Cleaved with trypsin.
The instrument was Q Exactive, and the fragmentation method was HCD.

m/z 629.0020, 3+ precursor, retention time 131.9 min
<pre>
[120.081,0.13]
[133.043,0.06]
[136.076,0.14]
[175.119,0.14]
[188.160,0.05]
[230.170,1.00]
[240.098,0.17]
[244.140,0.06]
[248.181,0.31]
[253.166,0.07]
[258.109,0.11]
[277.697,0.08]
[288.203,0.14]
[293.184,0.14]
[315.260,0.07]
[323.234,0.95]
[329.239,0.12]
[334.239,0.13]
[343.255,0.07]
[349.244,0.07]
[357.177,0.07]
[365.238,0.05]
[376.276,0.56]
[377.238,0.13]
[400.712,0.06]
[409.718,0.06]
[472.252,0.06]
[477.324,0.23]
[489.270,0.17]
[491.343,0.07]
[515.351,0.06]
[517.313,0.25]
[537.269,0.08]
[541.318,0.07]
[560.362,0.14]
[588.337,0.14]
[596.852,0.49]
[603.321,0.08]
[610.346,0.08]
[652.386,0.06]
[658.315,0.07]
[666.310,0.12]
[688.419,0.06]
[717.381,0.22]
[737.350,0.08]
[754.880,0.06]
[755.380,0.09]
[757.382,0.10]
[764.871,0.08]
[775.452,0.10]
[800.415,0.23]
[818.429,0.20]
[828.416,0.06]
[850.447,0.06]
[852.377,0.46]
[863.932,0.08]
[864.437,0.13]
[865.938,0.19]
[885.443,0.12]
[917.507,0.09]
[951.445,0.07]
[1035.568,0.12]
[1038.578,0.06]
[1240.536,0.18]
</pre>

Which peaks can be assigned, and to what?
376.276 (y1); 323.234 (y3 2+); 517.313 (y7 2+); 610.346 (y9 2+); 754.880 (y11 2+); 377.238 (b1); 537.269 (b2); 666.310 (b3); 737.350 (b4); 852.377 (b5); 951.445 (b6); 1240.536 (b9); 515.351 (y2-NH3); 349.244 (a1); 472.252 (int(SDLR)); 120.081 (imm(F)); 133.043 (imm(C(cam))); 230.170 (whole tag); 755.380 (y11 2+ iso1)

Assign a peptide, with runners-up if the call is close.
[TMT6plex]-FC[Carbamidomethyl]EADVSSDLRK[TMT6plex] (almost certain, 99%)

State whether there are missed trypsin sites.
1, namely after R11.

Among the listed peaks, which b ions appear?
b1, b2, b3, b4, b5, b6 and b9.

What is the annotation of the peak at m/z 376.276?
The ion observed at m/z 376.276 is y1. It represents the last residue (K), charge 1+.

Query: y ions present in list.
y1, y3, y7, y9 and y11.